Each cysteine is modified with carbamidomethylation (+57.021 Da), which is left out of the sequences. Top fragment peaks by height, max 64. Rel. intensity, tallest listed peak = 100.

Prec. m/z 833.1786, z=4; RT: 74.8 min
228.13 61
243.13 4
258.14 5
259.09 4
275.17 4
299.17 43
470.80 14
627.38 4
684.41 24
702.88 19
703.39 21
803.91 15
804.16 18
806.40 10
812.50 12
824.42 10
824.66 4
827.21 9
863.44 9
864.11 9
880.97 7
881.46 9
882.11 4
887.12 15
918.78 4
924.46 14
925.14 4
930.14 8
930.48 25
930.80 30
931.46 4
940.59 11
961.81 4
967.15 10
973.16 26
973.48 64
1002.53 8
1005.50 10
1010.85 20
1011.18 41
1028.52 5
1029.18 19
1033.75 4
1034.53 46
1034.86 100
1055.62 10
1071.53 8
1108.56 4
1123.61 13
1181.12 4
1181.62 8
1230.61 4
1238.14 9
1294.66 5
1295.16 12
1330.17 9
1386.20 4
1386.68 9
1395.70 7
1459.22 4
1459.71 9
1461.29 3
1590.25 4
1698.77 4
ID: VQALEEANNDLEN[+0.9840]KIQDWYDKKGPAAIQK, 60%; VQALEEANNDLENKIQDWYDKKGPAAIQK with an M+1 precursor, 25%; VQALEEANNDLENKIQ[+0.9840]DWYDKKGPAAIQK, 5%
Protein match: Keratin, type I cytoskeletal 9 (KRT9, P35527) | Residues: 171-199 | Organism: Homo sapiens
Marked peaks (first sequence): 228.13: b2; 243.13: int(LE); 258.14: y2-NH3; 259.09: int(EE); 275.17: y2; 299.17: b3; 470.80: y9++; 627.38: y6; 684.41: y7; 702.88: y12++; 703.39: y12++ isotope; 812.50: y8; 824.42: y14++; 880.97: y15++; 930.48: y24+++; 940.59: y9; 973.48: y25+++; 1002.53: y17++; 1011.18: y26+++; 1034.86: y27+++; 1055.62: y10; 1123.61: y19++; 1181.12: y20++; 1181.62: y20++ isotope; 1238.14: y21++; 1295.16: y22++; 1386.20: y24-H2O++; 1386.68: y24-NH3++; 1459.71: y25++

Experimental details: The analysed material came from Homo sapiens. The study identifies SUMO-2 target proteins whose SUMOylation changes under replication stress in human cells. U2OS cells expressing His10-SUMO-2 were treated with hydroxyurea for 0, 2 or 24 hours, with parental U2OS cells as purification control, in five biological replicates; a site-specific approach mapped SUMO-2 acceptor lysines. Enzymatic digestion was performed using trypsin. Precursors were fragmented using HCD.